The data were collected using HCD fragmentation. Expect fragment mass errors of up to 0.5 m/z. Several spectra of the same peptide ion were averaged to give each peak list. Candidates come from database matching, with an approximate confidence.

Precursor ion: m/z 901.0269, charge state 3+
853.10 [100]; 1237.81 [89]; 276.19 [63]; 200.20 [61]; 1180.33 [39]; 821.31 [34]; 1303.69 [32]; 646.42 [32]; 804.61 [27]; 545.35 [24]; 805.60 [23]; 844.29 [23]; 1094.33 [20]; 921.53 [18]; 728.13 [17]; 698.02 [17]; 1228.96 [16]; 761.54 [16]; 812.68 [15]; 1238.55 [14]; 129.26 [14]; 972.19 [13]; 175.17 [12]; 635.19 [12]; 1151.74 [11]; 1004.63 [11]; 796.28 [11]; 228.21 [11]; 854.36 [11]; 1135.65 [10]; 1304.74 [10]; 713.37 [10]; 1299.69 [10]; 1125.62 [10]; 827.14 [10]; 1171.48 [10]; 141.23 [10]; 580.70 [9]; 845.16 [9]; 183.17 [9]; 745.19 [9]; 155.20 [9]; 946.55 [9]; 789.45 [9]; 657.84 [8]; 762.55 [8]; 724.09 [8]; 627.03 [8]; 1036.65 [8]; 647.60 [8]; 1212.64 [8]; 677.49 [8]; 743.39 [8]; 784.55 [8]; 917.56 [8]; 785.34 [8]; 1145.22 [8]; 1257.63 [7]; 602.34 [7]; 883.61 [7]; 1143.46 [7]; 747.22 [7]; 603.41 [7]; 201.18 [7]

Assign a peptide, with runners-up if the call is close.
  NIDGDDESSRGDNNSGFC[Carbamidomethyl]DTPGDTR (very high)

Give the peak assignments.
1237.81 = y23++; 276.19 = y2; 200.20 = a2; 1180.33 = y22++; 646.42 = y6; 545.35 = y5; 1094.33 = y20++; 921.53 = y8; 761.54 = y7; 972.19 = y18++; 175.17 = y1; 1151.74 = y21++; 228.21 = b2; 1125.62 = y10; 762.55 = y7 isotope; 1036.65 = y19++; 647.60 = y6 isotope; 1212.64 = y11; 743.39 = y7-H2O; 602.34 = a6

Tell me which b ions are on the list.
b2.

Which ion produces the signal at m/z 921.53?
The peak at m/z 921.53 belongs to y8, i.e. the last 8 residues (CDTPGDTR), charge 1+.

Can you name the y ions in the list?
y1, y2, y5, y6, y7, y8, y10, y11, y18, y19, y20, y21, y22 and y23.